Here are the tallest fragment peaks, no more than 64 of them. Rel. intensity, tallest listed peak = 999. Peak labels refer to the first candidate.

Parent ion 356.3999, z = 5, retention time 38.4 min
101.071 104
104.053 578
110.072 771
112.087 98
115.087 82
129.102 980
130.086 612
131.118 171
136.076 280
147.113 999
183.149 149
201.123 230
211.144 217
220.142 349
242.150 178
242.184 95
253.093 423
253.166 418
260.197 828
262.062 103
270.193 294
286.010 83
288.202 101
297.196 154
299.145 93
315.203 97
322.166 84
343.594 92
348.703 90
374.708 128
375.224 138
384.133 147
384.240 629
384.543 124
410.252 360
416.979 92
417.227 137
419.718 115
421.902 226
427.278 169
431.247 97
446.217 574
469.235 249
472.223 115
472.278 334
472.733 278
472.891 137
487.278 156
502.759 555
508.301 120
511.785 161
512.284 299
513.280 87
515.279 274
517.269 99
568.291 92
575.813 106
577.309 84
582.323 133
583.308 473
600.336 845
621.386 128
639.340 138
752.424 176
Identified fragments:
- y1, 147.113
- y2, 260.197
- y3, 375.224
- y4, 512.284
- y5 2+, 322.166
- y9 2+, 575.813
- y10 3+, 421.902
- b2, 270.193
- b3, 384.240
- b4, 515.279
- y1-H2O, 129.102
- y1-NH3, 130.086
- b2-NH3, 253.166
- a4, 487.278
- internal MHD, 384.133
- internal IRTH, 508.301
- imm. M, 104.053
- imm. H, 110.072
- imm. R-NH3, 112.087
Call: LRNMLIRTHMHDLK
Confidence: very strong
Modifications: none
Formula: C76H132N26O19S2
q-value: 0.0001
Order taken from the database: L1-R2, I6-H9

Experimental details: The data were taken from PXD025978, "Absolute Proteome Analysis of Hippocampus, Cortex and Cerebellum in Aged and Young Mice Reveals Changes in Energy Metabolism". The sample under study is from Mus musculus. Sample details: strain: C57BL/10J; extract: SDS lysate, MED FASP LysC and trypsin digest. The protease here was trypsin. Tandem mass spectra were obtained on Q Exactive HF by means of HCD fragmentation.